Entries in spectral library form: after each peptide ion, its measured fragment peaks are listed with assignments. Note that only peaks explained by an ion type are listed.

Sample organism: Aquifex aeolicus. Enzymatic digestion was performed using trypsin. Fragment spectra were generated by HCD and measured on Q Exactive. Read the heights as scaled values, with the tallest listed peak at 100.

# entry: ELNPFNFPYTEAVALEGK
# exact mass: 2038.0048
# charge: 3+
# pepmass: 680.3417
- 203.102 (38) "internal-TE-CO"
- 204.134 (54) "y2"
- 215.139 (82) "a2"
- 217.133 (39) "internal-PF-CO"
- 225.123 (37) "b2-H2O"
- 231.098 (44) "internal-TE"
- 243.133 (37) "b2"
- 245.129 (26) "internal-PF"
- 262.119 (20) "internal-FN"
- 315.167 (25) "y3-H2O"
- 333.177 (43) "y3"
- 339.166 (45) "b3-H2O"
- 357.177 (21) "b3"
- 359.171 (100) "internal-NPF"
- 446.261 (53) "y4"
- 506.240 (28) "internal-PFNF"
- 517.298 (85) "y5"
- 580.300 (25) "y11-H2O^2+"
- 589.307 (32) "y11^2+"
- 616.368 (57) "y6"
- 687.407 (86) "y7"
- 715.339 (34) "b6"
- 816.446 (55) "y8"
- 844.394 (37) "b7-H2O"
- 845.385 (40) "b7-NH3"
- 917.495 (94) "y9"
- 1080.554 (44) "y10"
- 1159.597 (24) "y11-H2O"
- 1177.612 (66) "y11"
//
Match confidence: 0.99

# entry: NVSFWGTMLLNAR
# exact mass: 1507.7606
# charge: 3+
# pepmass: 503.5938
- 159.092 (40) "immonium W"
- 175.119 (20) "y1"
- 186.124 (67) "a2"
- 214.119 (18) "b2"
- 283.140 (10) "b3-H2O"
- 343.174 (9) "y3-NH3"
- 360.198 (46) "y3"
- 473.282 (100) "y4"
- 586.367 (77) "y5"
- 691.321 (6) "b6"
- 717.407 (28) "y6"
- 818.458 (10) "y7"
- 857.462 (17) "y8-H2O"
- 875.475 (24) "y8"
- 1043.545 (10) "y9-H2O"
//
Match confidence: 0.99